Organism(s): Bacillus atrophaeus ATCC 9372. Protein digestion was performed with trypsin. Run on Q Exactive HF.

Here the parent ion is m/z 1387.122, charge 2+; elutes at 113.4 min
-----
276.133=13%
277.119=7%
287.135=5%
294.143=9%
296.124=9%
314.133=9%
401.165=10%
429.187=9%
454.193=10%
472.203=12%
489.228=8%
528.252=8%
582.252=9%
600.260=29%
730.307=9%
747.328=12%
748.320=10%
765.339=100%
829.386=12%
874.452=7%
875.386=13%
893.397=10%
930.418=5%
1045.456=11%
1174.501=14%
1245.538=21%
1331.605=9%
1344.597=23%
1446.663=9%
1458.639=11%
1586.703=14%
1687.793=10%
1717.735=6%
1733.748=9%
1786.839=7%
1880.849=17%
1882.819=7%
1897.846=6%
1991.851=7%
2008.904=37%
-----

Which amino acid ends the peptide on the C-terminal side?
It is phenylalanine (F).

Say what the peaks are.
m/z 276.133: y2-H2O+
m/z 277.119: y2-NH3+
m/z 287.135: int SAQ
m/z 294.143: y2+
m/z 296.124: int PSE-H2O
m/z 314.133: int PSE
m/z 401.165: int PSES
m/z 429.187: b3+
m/z 472.203: int PSESA
m/z 528.252: b4+
m/z 600.260: int PSESAQ
m/z 730.307: b6+
m/z 747.328: y7-H2O+
m/z 748.320: y7-NH3+
m/z 765.339: y7+
m/z 829.386: b7+
m/z 875.386: y8-H2O+
m/z 893.397: y8+
m/z 930.418: b8+
m/z 1045.456: b9+
m/z 1174.501: b10+
m/z 1245.538: b11+
m/z 1344.597: b12+
m/z 1458.639: b13+
m/z 1586.703: b14+
m/z 1733.748: b15+
m/z 1880.849: b16+
m/z 1991.851: b17-NH3+
m/z 2008.904: b17+

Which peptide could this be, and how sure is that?
1) YQHVSDVTDEAVNQFFQPSESAQF, probability 0.99

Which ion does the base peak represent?
The ion y7+ gives the peak at m/z 765.339; it corresponds to the last 7 residues (PSESAQF), charge 1+.